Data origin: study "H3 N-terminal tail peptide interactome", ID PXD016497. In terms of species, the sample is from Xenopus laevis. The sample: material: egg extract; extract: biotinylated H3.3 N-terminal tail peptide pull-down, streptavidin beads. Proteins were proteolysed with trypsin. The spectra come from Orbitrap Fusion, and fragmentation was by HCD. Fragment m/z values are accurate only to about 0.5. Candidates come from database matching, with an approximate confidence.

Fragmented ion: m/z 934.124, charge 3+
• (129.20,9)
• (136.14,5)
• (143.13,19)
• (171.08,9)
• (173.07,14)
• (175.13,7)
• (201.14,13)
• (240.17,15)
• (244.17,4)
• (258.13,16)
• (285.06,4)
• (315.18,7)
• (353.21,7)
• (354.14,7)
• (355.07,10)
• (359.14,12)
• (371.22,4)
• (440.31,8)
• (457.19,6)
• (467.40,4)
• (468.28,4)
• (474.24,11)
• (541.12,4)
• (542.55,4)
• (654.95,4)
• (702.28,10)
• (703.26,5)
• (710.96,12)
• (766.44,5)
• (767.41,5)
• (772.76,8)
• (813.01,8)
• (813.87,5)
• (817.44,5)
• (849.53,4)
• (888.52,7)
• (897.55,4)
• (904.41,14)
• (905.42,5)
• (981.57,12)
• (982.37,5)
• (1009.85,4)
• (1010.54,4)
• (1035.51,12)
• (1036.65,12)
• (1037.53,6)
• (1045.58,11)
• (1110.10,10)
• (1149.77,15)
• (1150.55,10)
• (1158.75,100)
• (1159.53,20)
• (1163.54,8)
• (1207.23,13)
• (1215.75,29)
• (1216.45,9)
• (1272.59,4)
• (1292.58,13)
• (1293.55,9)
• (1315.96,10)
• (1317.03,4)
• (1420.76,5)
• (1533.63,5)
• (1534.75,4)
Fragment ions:
mz,ion
175.13,y1
359.14,y3
474.24,y4
702.28,y6
817.44,y7
904.41,y8
1035.51,y9
1163.54,y10
1292.58,y11
1420.76,y12
710.96,y12++
1533.63,y13
888.52,y15++
981.57,y16++
1045.58,y17++
1110.10,y18++
1158.75,y19++
772.76,y19+++
1215.75,y20++
1272.59,y21++
1315.96,y22++
171.08,b2
258.13,b3
371.22,b4
1036.65,y17-H2O++
240.17,b3-H2O
353.21,b4-H2O
143.13,a2
703.26,y6 isotope
905.42,y8 isotope
1293.55,y11 isotope
1534.75,y13 isotope
Putative peptide: GISLNPEQWNQLKEQMSDIDDAIR
Estimated confidence: 99%
Other candidates: none found
PTMs: none
Calculated mass: 2799.3498 Da
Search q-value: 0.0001
Neutral mass: 2799.350 Da